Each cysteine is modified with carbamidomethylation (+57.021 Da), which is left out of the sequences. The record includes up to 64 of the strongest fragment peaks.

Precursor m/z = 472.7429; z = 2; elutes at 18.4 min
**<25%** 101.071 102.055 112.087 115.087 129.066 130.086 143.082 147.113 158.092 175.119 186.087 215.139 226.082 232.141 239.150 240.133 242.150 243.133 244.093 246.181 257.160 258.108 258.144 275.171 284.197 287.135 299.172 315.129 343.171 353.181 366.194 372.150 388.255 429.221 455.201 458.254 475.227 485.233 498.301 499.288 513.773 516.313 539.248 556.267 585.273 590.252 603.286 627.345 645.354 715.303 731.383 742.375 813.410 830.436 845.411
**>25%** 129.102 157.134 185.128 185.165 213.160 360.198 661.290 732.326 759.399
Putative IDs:
1. VLAADDQGR (0.99)
Modified residues: none; Formula: C38H65N13O15; Monoisotopic mass: 943.4723 Da; Precursor mass error: -1.1 ppm; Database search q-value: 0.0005; Taxon: Homo sapiens; Neutral mass: 943.471 Da; Order taken from the database: none
Peaks accounted for: 175.119 (y1), 232.141 (y2), 360.198 (y3), 475.227 (y4), 590.252 (y5), 661.290 (y6), 732.326 (y7), 845.411 (y8), 213.160 (b2), 284.197 (b3), 158.092 (y1-NH3), 343.171 (y3-NH3), 715.303 (y7-NH3), 185.165 (a2), 115.087 (int. AA-CO), 143.082 (int. AA), 157.134 (int. LA-CO), 185.128 (int. LA), 186.087 (int. QG), 244.093 (int. DQ), 258.108 (int. AAD), 101.071 (imm(Q)), 112.087 (imm(R-NH3))

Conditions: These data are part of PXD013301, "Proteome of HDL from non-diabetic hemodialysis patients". Sample organism: Homo sapiens. Sample details: material: HDL from plasma; clinical group: healthy control (potential kidney donor). Proteolysis: trypsin. For these measurements the instrument was Q Exactive.